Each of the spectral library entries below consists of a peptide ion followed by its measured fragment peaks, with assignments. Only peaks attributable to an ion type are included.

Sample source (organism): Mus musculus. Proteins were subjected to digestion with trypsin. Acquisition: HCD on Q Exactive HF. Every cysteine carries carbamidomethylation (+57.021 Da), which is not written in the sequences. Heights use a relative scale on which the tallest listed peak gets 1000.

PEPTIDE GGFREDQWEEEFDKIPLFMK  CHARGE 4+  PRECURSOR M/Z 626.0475
120.080,901(imm F) 129.102,620(y1-H2O) 130.086,213(y1-NH3) 147.112,353(y1) 159.091,988(imm W) 183.148,127(int IP-CO)
211.143,212(int IP) 231.094,99(int EE-CO) 241.081,139(int EE-H2O) 244.128,131(int DK) 259.090,160(int EE) 278.152,328(y2)
288.132,56(int WE-CO) 316.127,57(int WE) 318.181,93(y5^2+) 331.647,71(b6^2+) 358.211,285(int PLF) 391.196,61(int FDK)
401.176,92(int RED) 418.217,102(b4) 425.219,315(y3) 538.305,92(y4) 547.259,88(b5) 548.245,148(int FRED)
569.818,56(y9^2+) 635.355,1000(y5) 644.275,57(b6-H2O) 662.286,664(b6) 689.852,65(y11-H2O^2+) 698.856,70(y11^2+)
748.442,131(y6) 754.375,93(y12-H2O^2+) 762.354,118(a7) 763.376,157(y12^2+) 790.344,640(b7) 856.420,58(y13^2+)
876.532,81(y7) 948.423,73(a8) 976.415,133(b8) 991.561,101(y8) 1138.630,74(y9)
Confidence: 99%

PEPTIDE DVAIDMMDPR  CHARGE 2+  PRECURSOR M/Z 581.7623
157.133,102(int AI-CO) 158.092,26(y1-NH3) 175.118,180(y1) 185.128,36(int AI) 187.107,707(a2) 215.102,559(b2)
247.075,14(int DM) 254.159,18(y2-H2O) 255.144,43(y2-NH3) 272.170,1000(y2) 284.195,16(int VAI) 286.138,195(b3)
300.154,32(int AID) 649.278,51(y5) 764.301,134(y6) 877.387,45(y7)
Confidence: 99%

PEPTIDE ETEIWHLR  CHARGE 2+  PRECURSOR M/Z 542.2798
158.092,30(y1-NH3) 159.091,262(imm W) 175.118,418(y1) 203.102,175(a2) 213.086,333(b2-H2O) 215.138,98(int EI-CO)
231.096,166(b2) 243.133,33(int EI) 251.148,50(int HL) 271.175,27(y2-NH3) 288.202,267(y2) 297.659,71(y4-NH3^2+)
306.172,79(y4^2+) 324.146,82(int WH) 342.128,251(b3-H2O) 360.139,108(b3) 362.714,41(y5^2+) 408.235,87(y3-NH3)
418.232,50(y6-H2O^2+) 425.260,556(y3) 437.228,66(int IWH) 455.212,33(b4-H2O) 477.759,30(y7^2+) 533.274,56(parent-H2O^2+)
594.312,81(y4-NH3) 611.338,1000(y4) 641.289,32(b5-H2O) 724.422,360(y5) 835.458,38(y6-H2O) 853.464,319(y6)
954.517,48(y7)
Confidence: 99%